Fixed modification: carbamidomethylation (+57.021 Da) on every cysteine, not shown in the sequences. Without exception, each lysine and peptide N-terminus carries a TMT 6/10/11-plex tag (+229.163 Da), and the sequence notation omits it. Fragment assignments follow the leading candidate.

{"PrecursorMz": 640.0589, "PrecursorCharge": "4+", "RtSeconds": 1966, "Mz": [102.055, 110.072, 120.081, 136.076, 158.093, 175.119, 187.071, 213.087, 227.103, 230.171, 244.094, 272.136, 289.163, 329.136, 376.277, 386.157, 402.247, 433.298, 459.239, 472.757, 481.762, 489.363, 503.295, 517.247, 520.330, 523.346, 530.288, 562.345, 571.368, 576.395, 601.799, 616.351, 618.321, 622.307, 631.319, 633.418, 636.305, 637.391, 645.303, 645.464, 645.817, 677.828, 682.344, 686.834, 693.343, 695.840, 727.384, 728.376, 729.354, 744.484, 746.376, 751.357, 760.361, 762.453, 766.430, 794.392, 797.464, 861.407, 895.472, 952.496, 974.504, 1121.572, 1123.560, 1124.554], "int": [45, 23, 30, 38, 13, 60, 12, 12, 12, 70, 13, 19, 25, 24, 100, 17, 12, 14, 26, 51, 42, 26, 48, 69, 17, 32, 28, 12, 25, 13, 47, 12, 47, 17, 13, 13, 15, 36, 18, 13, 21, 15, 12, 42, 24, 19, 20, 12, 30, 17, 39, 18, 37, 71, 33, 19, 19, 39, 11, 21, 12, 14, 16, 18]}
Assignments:
175.119: y(1) +R
289.163: y(2) +N
402.247: y(3) +I
503.295: y(4) +T
618.321: y(5) +D
746.376: y(6) +Q
861.407: y(7) +D
974.504: y(8) +I
459.239: b(2) +ND
622.307: b(3) +Y
693.343: b(4) +A
794.392: b(5) +T
158.093: y(1)-NH3
272.136: y(2)-NH3
728.376: y(6)-H2O
729.354: y(6)-NH3
102.055: imm. E
136.076: imm. Y
230.171: tag ion
Match: NDYATM[Oxidation]LPDSTEIDQDTINR (90%)
Modifications: oxidation on M6 | Formula: C103[13C]4H170N27[15N]O42S | Theoretical neutral mass: 2556.1853 Da | Explained intensity: 34% | Bond coverage: 12 of 19 | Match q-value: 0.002 | Protein match: Collagen alpha-2(VI) chain (COL6A2, P12110) | Taxon: Homo sapiens | Precursor neutral mass: 2556.206 Da | Order taken from the database: N1-D2, M6-E12

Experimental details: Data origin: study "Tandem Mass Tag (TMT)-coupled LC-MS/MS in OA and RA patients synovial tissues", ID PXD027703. organism=Homo sapiens. Quantitative proteomics comparing synovial tissue from rheumatoid arthritis and osteoarthritis patients undergoing joint replacement. Patient samples were pooled into three groups per disease, TMT-labelled, combined into one multiplex and fractionated by high pH reversed phase; each run is one fraction of the mixed sample. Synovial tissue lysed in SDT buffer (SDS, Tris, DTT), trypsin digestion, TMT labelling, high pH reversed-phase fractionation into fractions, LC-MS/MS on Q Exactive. Sample details: run type: fraction series; material: synovial tissue; mixed groups: rheumatoid arthritis pools and osteoarthritis pools; extract: high pH reversed-phase peptide fraction. Protease for the digest: trypsin. Run on Q Exactive, fragmented with HCD.